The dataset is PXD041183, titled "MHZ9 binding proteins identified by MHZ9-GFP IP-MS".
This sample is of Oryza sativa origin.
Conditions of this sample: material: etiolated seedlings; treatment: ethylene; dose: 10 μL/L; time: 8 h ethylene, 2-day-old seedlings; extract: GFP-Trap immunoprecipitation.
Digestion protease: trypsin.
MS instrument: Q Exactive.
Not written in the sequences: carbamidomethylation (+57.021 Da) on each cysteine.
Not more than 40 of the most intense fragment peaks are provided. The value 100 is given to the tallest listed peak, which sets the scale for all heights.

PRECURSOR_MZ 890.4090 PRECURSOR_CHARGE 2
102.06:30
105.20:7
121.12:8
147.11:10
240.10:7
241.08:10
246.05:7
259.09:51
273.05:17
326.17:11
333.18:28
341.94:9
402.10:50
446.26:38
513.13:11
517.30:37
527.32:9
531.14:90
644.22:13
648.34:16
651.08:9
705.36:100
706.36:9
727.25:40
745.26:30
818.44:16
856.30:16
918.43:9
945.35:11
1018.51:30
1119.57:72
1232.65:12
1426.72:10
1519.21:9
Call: CEEELTEAIGMALGEK
Posterior probability: 99%
Lower-ranked matches: -
Modified residues: only the fixed ones
Elemental formula: C73H122N18O29S2
Calculated monoisotopic mass: 1778.8067 Da
Precursor error: -1.8 ppm
Share of listed intensity explained: 50%
Backbone bonds with an ion: 9 of 15
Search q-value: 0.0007
Order not fixed by the main ion series: C1-E4, T6-A8, G14-E15
Assigned peaks: 102.06 [Imm-E]; 147.11 [y1]; 241.08 [int. EE-H2O]; 259.09 [int. EE]; 333.18 [y3]; 446.26 [y4]; 517.30 [y5]; 648.34 [y6]; 705.36 [y7]; 818.44 [y8]; 1119.57 [y11]; 1232.65 [y12]